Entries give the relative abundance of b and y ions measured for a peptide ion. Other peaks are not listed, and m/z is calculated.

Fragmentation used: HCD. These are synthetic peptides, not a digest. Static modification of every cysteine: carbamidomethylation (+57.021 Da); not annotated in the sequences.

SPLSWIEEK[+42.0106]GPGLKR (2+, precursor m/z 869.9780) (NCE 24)
	175.119 ... 35 = y1
	185.092 ... 9 = b2
	298.176 ... 17 = b3
	303.214 ... 11 = y2
	385.208 ... 14 = b4
	570.372 ... 35 = y5
	571.287 ... 24 = b5
	627.394 ... 73 = y6
	684.372 ... 32 = b6
	721.394 ... 71 = y12++
	777.936 ... 31 = y13++
	797.499 ... 48 = y7
	826.462 ... 17 = y14++
	926.542 ... 48 = y8
	942.457 ... 10 = b8
	1055.584 ... 100 = y9
	1112.562 ... 36 = b9
	1168.668 ... 75 = y10
	1354.748 ... 15 = y11
	1441.780 ... 46 = y12

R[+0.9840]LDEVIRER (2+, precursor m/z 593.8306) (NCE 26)
	175.119 ... 43 = y1
	304.162 ... 7 = y2
	336.711 ... 4 = y5++
	386.203 ... 3 = b3
	401.233 ... 100 = y6++
	458.746 ... 16 = y7++
	515.288 ... 62 = y8++
	573.347 ... 15 = y4
	672.415 ... 8 = y5
	801.458 ... 12 = y6
	916.485 ... 8 = y7
	1012.542 ... 26 = b8

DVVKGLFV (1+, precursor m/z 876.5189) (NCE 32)
	215.103 ... 89 = b2
	265.155 ... 11 = y2
	314.171 ... 50 = b3
	442.266 ... 16 = b4
	499.287 ... 100 = b5
	563.355 ... 98 = y5
	612.372 ... 85 = b6
	662.424 ... 23 = y6
	759.440 ... 24 = b7

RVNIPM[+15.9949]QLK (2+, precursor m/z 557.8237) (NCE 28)
	147.113 ... 32 = y1
	256.177 ... 2 = b2
	260.197 ... 24 = y2
	290.682 ... 14 = b5++
	364.200 ... 19 = b6++
	370.220 ... 5 = b3
	373.217 ... 5 = y6++
	388.255 ... 7 = y3
	428.229 ... 12 = b7++
	483.304 ... 100 = b4
	484.771 ... 9 = b8++
	535.291 ... 3 = y4
	580.357 ... 3 = b5
	632.344 ... 28 = y5
	727.392 ... 27 = b6
	745.428 ... 2 = y6
	855.451 ... 40 = b7
	958.539 ... 2 = y8
	968.535 ... 23 = b8

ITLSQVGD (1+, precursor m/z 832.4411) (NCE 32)
	134.045 ... 7 = y1
	191.066 ... 40 = y2
	215.139 ... 100 = b2
	290.135 ... 47 = y3
	328.223 ... 12 = b3
	415.255 ... 51 = b4
	418.193 ... 19 = y4
	505.225 ... 16 = y5
	543.314 ... 59 = b5
	642.382 ... 35 = b6

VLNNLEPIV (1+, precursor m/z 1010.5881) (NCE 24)
	231.170 ... 2 = y2
	327.203 ... 3 = b3
	328.223 ... 15 = y3
	441.246 ... 7 = b4
	457.266 ... 12 = y4
	554.330 ... 18 = b5
	683.372 ... 100 = b6
	684.393 ... 2 = y6
	780.425 ... 5 = b7
	798.436 ... 2 = y7
	893.509 ... 18 = b8

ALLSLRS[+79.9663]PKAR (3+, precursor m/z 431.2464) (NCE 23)
	175.119 ... 1 = y1
	185.128 ... 16 = b2
	236.156 ... 8 = y4++
	298.213 ... 3 = b3
	319.655 ... 1 = y5++
	397.705 ... 3 = y6++
	454.247 ... 5 = y7++
	471.304 ... 3 = y4
	497.763 ... 42 = y8++
	554.305 ... 100 = y9++
	610.847 ... 7 = y10++
	821.428 ... 2 = b7

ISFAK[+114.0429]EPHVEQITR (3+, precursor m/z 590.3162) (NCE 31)
	175.119 ... 10 = y1
	201.123 ... 25 = b2
	276.167 ... 4 = y2
	348.192 ... 2 = b3
	389.251 ... 3 = y3
	419.229 ... 2 = b4
	441.743 ... 14 = y7++
	490.270 ... 35 = y8++
	517.309 ... 9 = y4
	554.791 ... 6 = y9++
	646.352 ... 23 = y5
	675.860 ... 54 = y10++
	711.378 ... 71 = y11++
	745.420 ... 18 = y6
	784.913 ... 77 = y12++
	790.409 ... 3 = b6
	828.429 ... 100 = y13++
	882.479 ... 7 = y7
	979.532 ... 85 = y8
	1108.575 ... 22 = y9

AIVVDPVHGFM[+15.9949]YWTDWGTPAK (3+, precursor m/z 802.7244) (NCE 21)
	147.113 ... 4 = y1
	185.128 ... 65 = b2
	284.197 ... 42 = b3
	315.203 ... 14 = y3
	383.265 ... 9 = b4
	416.250 ... 5 = y4
	473.272 ... 5 = y5
	498.292 ... 4 = b5
	531.256 ... 4 = y9++
	591.802 ... 4 = b11++
	659.351 ... 14 = y6
	673.334 ... 10 = b12++
	766.374 ... 7 = b13++
	774.378 ... 14 = y7
	816.898 ... 5 = b14++
	856.880 ... 6 = y14++
	875.426 ... 25 = y8
	954.941 ... 39 = y16++
	1012.454 ... 73 = y17++
	1046.485 ... 5 = b18++
	1061.505 ... 5 = y9
	1061.988 ... 88 = y18++
	1111.522 ... 100 = y19++
	1182.598 ... 4 = b11
	1224.568 ... 4 = y10
	1345.661 ... 5 = b12

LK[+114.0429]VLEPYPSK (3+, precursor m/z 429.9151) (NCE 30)
	147.113 ... 13 = y1
	166.102 ... 3 = y3++
	234.145 ... 17 = y2
	296.160 ... 21 = y5++
	331.198 ... 100 = y3
	356.229 ... 8 = b2
	455.298 ... 23 = b3
	466.758 ... 2 = y8++
	494.261 ... 16 = y4
	568.382 ... 18 = b4
	591.314 ... 30 = y5
	697.424 ... 17 = b5
	720.356 ... 2 = y6

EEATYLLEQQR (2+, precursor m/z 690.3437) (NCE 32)
	175.119 ... 17 = y1
	259.092 ... 36 = b2
	303.178 ... 12 = y2
	330.130 ... 14 = b3
	431.177 ... 5 = b4
	431.236 ... 32 = y3
	560.279 ... 67 = y4
	594.241 ... 2 = b5
	673.363 ... 100 = y5
	707.325 ... 1 = b6
	786.447 ... 87 = y6
	949.510 ... 51 = y7
	1050.558 ... 27 = y8
	1121.595 ... 24 = y9